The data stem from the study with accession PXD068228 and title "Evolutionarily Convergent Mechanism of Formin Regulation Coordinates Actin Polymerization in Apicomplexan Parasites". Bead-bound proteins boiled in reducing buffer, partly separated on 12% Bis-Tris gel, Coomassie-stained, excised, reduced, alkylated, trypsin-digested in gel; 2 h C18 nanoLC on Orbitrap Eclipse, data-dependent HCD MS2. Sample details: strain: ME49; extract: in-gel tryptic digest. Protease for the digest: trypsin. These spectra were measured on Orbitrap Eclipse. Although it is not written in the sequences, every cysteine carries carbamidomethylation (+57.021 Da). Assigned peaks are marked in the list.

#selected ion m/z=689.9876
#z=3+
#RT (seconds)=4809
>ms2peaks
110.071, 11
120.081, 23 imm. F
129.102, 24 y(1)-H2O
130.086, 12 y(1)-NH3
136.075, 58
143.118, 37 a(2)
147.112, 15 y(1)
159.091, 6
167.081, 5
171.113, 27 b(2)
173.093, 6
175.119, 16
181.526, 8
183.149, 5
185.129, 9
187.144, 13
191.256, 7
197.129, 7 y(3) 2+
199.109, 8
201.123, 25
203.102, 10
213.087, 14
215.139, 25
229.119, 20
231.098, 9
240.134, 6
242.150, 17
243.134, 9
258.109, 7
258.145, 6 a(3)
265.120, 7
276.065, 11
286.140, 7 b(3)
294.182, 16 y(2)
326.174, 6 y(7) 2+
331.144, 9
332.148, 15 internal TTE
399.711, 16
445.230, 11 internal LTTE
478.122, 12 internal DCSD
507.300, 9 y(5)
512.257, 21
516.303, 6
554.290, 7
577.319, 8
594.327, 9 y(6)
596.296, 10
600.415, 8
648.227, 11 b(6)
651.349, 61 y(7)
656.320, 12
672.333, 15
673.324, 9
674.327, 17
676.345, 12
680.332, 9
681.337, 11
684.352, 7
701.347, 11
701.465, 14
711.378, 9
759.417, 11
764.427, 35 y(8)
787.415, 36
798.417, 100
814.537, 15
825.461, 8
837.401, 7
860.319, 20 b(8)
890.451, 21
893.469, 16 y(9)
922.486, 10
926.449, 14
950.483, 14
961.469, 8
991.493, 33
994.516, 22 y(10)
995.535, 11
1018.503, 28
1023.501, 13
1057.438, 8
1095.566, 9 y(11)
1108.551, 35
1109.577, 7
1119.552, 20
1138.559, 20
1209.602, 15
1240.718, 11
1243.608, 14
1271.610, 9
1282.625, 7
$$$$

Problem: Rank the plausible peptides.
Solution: AVDCSDPDLTTELGSGGVFK (0.99)
Likely interfering peptide: REGIMSLYTGYPTYYVR, charge 3, m/z 690.34; its peaks: 175.12 = y(1); 674.33 = b(6); 787.42 = b(7); 798.42 = y(6); 1018.50 = y(8); 1108.55 = b(10); 1119.55 = y(9); 1271.61 = b(11)